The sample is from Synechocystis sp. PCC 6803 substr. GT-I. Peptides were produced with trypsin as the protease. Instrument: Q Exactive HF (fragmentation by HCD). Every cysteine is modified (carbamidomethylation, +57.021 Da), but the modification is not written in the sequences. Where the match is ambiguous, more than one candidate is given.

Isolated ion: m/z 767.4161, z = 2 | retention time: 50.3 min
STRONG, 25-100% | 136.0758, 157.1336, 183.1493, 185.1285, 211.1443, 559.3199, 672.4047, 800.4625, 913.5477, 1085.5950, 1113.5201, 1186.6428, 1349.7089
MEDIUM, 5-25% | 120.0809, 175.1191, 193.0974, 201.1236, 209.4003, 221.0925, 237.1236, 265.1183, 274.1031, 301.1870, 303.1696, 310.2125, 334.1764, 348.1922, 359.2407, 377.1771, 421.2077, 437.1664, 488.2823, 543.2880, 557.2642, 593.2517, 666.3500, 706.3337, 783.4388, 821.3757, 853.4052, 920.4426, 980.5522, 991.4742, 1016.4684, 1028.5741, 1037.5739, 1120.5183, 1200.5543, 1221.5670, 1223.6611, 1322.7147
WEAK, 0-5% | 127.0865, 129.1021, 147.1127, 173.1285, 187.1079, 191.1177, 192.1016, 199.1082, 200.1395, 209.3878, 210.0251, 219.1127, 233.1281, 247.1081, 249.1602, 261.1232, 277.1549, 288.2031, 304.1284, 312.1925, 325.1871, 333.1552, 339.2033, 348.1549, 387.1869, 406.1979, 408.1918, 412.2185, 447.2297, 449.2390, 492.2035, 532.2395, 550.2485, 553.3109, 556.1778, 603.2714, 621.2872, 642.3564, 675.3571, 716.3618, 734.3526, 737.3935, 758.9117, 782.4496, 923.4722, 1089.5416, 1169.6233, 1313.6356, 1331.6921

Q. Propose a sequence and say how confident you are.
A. {"ALYTGDIQLAEAIR": "99%"}

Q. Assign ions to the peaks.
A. 175.1191 y1+ | 288.2031 y2+ | 359.2407 y3+ | 488.2823 y4+ | 559.3199 y5+ | 672.4047 y6+ | 800.4625 y7+ | 913.5477 y8+ | 1028.5741 y9+ | 1085.5950 y10+ | 1186.6428 y11+ | 1349.7089 y12+ | 675.3571 y12++ | 185.1285 b2+ | 348.1922 b3+ | 449.2390 b4+ | 621.2872 b6+ | 782.4496 y7-H2O+ | 783.4388 y7-NH3+ | 1169.6233 y11-NH3+ | 1331.6921 y12-H2O+ | 666.3500 y12-H2O++ | 603.2714 b6-H2O+ | 716.3618 b7-H2O+ | 157.1336 a2+ | 758.9117 precursor-NH3++ | 237.1236 internal-YT-CO | 247.1081 internal-YT-H2O | 249.1602 internal-LY-CO | 265.1183 internal-YT | 274.1031 internal-TGD | 277.1549 internal-LY | 387.1869 internal-TGDI | 437.1664 internal-YTGD | 136.0758 imm. Y

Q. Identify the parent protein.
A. 1-(5-phosphoribosyl)-5-[(5-phosphoribosylamino)methylideneamino] imidazole-4-carboxamide isomerase (hisA, P74561), residues 224 to 237.

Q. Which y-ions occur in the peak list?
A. y1, y2, y3, y4, y5, y6, y7, y8, y9, y10, y11 and y12.